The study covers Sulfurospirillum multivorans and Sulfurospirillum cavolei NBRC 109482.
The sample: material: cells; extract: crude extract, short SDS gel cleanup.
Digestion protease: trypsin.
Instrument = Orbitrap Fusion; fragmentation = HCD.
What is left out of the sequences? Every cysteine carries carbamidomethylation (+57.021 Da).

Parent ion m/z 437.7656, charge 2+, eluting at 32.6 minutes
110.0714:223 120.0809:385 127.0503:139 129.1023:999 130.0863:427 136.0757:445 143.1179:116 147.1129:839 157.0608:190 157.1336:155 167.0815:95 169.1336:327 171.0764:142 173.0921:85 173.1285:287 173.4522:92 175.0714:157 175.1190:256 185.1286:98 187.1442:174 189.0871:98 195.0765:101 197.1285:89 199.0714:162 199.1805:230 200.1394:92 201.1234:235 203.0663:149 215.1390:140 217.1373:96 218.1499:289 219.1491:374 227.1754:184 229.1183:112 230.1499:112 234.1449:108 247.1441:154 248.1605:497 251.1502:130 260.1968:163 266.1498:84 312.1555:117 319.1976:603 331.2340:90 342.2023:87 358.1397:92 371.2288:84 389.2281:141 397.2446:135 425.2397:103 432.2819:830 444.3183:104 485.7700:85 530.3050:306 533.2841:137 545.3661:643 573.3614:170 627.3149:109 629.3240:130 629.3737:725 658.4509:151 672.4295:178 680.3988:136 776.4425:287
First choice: ESIILATK (prob. 99%)
Modifications: none
Molecular formula: C39H71N9O13
Theoretical neutral mass: 873.5171 Da
Mass error: -0.6 ppm
Bond coverage: 6 of 7
Measured neutral mass: 873.517 Da
What each peak is: 147.1129 is y1; 248.1605 is y2; 319.1976 is y3; 432.2819 is y4; 545.3661 is y5; 658.4509 is y6; 129.1023 is y1-18; 130.0863 is y1-17; 230.1499 is y2-18; 199.0714 is b2-18; 312.1555 is b3-18; 425.2397 is b4-18; 189.0871 is a2